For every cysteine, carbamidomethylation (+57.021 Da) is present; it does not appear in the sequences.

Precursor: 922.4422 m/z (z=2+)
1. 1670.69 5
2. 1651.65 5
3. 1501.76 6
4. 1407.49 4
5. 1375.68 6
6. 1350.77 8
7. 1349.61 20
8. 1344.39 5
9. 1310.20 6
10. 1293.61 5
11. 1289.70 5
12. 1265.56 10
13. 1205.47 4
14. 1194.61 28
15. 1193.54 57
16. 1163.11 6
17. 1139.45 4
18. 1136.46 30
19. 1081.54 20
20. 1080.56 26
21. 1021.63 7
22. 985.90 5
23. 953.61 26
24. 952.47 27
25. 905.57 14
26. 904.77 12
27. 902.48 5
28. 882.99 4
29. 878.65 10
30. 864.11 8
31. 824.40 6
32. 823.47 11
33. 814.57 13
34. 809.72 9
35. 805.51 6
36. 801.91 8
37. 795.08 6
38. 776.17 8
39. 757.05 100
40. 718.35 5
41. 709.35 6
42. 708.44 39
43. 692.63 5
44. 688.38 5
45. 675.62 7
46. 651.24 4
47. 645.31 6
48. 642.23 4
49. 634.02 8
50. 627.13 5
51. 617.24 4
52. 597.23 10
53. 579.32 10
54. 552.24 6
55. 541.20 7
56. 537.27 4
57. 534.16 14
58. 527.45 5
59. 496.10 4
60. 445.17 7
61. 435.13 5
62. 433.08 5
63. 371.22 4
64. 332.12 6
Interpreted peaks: y5 (579.32), y6 +E (708.44), y7 +D (823.47), y8 +E (952.47), y9 +K (1080.56), y10 +L (1193.54), y10++ (597.23), y12 +GV (1349.61), y12++ (675.62), y13++ +Y (757.05), y14++ +D (814.57), b3 +SED (332.12), b5 +YG (552.24), b6 +V (651.24), b9 +LKE (1021.63), b10 +D (1136.46), b11 +E (1265.56), b5-H2O (534.16), b15-H2O (1651.65), y6 13C (709.35), y7 13C (824.40), y9 13C (1081.54), y10 13C (1194.61), y12 13C (1350.77)
Potential peptides:
  SEDYGVLKEDEGIAYR	0.99
Calculated monoisotopic mass: 1842.8636 Da
Precursor mass error: +3.4 ppm
Bond coverage: 10 of 15
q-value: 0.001
Organism: Canis lupus
Measured neutral mass: 1842.870 Da
Peptide ends: one end was not made by the enzyme

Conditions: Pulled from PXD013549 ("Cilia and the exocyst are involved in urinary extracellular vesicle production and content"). organism=Canis lupus familiaris. The study asks how the exocyst subunit Exoc5, needed for ciliogenesis, affects the number and protein content of extracellular vesicles released by kidney tubule (MDCK) cells. Vesicles from control, Exoc5 knockdown and EXOC5 overexpressing MDCK cells, each in triplicate, were analysed by shotgun proteomics. The enzyme used for digestion was trypsin. Recorded on LTQ Orbitrap Elite. The fragment scans are low resolution (about ±0.5 m/z).